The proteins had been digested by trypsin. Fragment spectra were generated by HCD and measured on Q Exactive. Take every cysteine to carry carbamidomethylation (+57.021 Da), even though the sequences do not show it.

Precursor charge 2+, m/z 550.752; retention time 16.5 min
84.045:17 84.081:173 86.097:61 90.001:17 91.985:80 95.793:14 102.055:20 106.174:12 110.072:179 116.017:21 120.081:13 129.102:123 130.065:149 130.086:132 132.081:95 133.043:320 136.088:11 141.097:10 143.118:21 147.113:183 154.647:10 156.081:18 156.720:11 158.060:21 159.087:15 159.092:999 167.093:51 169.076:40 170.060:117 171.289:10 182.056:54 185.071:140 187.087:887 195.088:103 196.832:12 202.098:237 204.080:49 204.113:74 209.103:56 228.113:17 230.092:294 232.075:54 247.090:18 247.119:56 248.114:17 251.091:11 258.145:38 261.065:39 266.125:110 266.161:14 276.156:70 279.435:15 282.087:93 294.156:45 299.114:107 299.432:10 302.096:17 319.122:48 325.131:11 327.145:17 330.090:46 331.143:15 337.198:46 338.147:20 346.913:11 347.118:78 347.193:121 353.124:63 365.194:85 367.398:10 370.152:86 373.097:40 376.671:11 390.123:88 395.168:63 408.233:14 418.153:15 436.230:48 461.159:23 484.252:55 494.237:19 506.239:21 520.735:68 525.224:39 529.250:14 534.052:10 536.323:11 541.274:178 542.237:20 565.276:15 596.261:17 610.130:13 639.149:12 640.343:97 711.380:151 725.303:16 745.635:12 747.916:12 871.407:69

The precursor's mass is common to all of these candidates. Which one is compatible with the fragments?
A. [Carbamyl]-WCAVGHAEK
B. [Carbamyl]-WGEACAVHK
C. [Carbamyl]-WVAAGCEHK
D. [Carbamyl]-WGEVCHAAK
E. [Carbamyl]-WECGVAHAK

It is A, [Carbamyl]-WCAVGHAEK. In terms of matched b and y ions, the counts are 11 for A, 3 for B, 3 for C, 3 for D and 3 for E.

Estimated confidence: good
Fragment matches:
159.092	W immonium
133.043	C(cam) immonium
230.092	b_1
202.098	a_1
147.113	y_1
110.072	H immonium
541.274	y_5
84.081	K-NH3 immonium
711.380	y_7
130.086	y_1-NH3
129.102	y_1-H2O
347.193	y_3
266.125	internal GHA
640.343	y_6
390.123	b_2
365.194	internal AVGH
276.156	y_2
871.407	y_8
395.168	internal GHAE
484.252	y_4
294.156	internal VGH
258.145	y_2-H2O
461.159	b_3
338.147	internal HAE
102.055	E immonium
542.237	precursor-NH3++
84.045	E-H2O immonium
331.143	internal CAV